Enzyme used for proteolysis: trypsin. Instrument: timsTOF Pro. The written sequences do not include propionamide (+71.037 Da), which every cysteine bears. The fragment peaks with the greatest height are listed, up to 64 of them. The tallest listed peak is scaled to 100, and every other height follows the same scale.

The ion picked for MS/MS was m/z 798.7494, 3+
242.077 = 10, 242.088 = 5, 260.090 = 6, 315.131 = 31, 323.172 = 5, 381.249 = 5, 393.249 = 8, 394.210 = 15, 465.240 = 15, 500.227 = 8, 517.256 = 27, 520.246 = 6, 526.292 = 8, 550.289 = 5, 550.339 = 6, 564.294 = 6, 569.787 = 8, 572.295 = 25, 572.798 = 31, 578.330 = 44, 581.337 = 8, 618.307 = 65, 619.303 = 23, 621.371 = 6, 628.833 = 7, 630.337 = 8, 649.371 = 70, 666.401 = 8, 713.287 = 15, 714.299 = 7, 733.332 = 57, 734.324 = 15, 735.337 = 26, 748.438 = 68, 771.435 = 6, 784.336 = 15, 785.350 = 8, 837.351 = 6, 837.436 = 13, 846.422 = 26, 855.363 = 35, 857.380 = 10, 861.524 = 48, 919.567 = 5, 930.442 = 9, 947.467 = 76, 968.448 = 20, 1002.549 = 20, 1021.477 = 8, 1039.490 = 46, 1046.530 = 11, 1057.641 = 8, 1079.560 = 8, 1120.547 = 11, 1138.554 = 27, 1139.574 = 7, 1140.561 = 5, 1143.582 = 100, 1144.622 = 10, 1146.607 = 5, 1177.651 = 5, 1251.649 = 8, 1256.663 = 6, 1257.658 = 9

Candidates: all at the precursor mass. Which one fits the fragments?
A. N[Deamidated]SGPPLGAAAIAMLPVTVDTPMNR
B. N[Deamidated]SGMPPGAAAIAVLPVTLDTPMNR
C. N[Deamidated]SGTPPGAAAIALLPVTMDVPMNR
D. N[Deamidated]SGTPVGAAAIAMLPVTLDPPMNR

B, peptide N[Deamidated]SGMPPGAAAIAVLPVTLDTPMNR. Per candidate, the matched b and y ions number 4 for A, 19 for B, 2 for C and 3 for D.

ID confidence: confident, 98%
Interpreted peaks: b3-H2O = 242.077, b3 = 260.090, internal PPGA = 323.172, internal AVLP = 381.249, internal PPGAA = 394.210, y4-NH3 = 500.227, y4 = 517.256, y10²⁺ = 572.295, y10²⁺ M+1 = 572.798, y5 = 618.307, y11²⁺ = 628.833, b8 = 713.287, y6 = 733.332, b9 = 784.336, b10-H2O = 837.351, y7 = 846.422, b10 = 855.363, y8-NH3 = 930.442, y8 = 947.467, b11 = 968.448, y20²⁺ = 1002.549, b12-H2O = 1021.477, b12 = 1039.490, y9 = 1046.530, b13-H2O = 1120.547, b13 = 1138.554, y10 = 1143.582, b14 = 1251.649, y11 = 1256.663